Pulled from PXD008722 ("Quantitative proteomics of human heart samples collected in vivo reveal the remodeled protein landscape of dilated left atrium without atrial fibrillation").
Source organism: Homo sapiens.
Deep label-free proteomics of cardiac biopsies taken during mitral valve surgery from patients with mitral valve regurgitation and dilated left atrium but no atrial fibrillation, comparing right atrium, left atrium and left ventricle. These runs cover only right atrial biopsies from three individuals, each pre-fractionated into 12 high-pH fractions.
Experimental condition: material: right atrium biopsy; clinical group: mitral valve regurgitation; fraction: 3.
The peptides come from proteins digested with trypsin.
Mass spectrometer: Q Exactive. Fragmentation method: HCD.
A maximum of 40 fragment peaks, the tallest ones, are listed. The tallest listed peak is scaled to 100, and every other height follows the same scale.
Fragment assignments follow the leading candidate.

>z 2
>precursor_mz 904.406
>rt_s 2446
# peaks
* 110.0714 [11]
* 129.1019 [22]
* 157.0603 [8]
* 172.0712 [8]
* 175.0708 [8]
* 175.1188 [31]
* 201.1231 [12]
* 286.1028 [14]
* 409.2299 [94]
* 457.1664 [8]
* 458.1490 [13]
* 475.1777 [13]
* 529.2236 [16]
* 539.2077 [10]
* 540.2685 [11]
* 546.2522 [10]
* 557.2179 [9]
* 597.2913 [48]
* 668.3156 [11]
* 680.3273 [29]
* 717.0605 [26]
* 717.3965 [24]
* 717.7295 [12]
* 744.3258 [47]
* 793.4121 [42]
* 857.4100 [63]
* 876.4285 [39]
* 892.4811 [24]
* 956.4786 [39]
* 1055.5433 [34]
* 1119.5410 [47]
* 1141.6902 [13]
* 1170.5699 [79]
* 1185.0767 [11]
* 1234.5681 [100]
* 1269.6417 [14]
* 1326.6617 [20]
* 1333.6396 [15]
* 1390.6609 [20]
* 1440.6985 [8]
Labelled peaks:
175.1188: y(1) +R
409.2299: y(3) +PH
540.2685: y(4) +M
597.2913: y(5) +G
744.3258: y(6) +M(+15.99)
857.4100: y(7) +I
956.4786: y(8) +V
1119.5410: y(9) +Y
1234.5681: y(10) +D
1333.6396: y(11) +V
1390.6609: y(12) +G
175.0708: b(2) +SS
475.1777: b(5) +ENG
680.3273: y(6)-CH4SO
793.4121: y(7)-CH4SO
892.4811: y(8)-CH4SO
1055.5433: y(9)-CH4SO
1170.5699: y(10)-CH4SO
1269.6417: y(11)-CH4SO
1326.6617: y(12)-CH4SO
1440.6985: y(13)-CH4SO
157.0603: b(2)-H2O
286.1028: b(3)-H2O
457.1664: b(5)-H2O
458.1490: b(5)-NH3
557.2179: b(6)-NH3
172.0712: int NG
110.0714: imm H
Leading candidate: SSENGVDYVIM(+15.99)GMPHR - 99%
Modified residues: oxidation on M11; Explained intensity: 81%; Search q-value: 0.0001; Source protein: 2-oxoglutarate dehydrogenase complex component E1 (OGDH, Q02218); Protein's organism: Homo sapiens; Precursor neutral mass: 1806.797 Da; Order not fixed by the main ion series: E3-N4, P14-H15